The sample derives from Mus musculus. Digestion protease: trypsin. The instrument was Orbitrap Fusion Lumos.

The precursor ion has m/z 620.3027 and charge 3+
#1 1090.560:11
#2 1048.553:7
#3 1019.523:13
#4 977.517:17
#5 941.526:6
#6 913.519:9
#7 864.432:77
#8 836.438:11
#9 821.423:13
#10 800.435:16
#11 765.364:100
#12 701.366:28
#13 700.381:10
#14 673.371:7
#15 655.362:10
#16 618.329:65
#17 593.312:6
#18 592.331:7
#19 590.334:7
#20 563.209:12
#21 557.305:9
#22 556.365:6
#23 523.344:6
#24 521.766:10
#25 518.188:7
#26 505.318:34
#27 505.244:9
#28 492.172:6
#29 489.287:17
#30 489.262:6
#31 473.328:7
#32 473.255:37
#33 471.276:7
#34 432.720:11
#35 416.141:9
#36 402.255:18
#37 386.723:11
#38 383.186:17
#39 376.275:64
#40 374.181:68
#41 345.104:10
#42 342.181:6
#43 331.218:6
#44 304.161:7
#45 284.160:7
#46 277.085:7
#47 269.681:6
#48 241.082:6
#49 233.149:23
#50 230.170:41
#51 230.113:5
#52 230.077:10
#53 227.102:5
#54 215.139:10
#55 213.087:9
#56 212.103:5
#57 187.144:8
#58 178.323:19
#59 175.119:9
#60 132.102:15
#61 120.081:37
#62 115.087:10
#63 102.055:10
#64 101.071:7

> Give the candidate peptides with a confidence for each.
[TMT6plex]-TASEM[Oxidation]VLADDNFSTI
Assignment confidence: confident, 99%

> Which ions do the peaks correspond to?
- 102.055: imm(E)
- 120.081: imm(F)
- 132.102: y1
- 215.139: y2-H2O
- 230.170: cleaved tag
- 233.149: y2
- 331.218: b1
- 345.104: internal DDN
- 402.255: b2
- 416.141: internal ADDN
- 471.276: b3-H2O
- 489.287: b3
- 492.172: internal DDNF
- 590.334: a4
- 618.329: b4
- 701.366: b5-CH4SO
- 765.364: b5
- 800.435: b6-CH4SO
- 836.438: a6
- 864.432: b6
- 913.519: b7-CH4SO
- 977.517: b7
- 1048.553: b8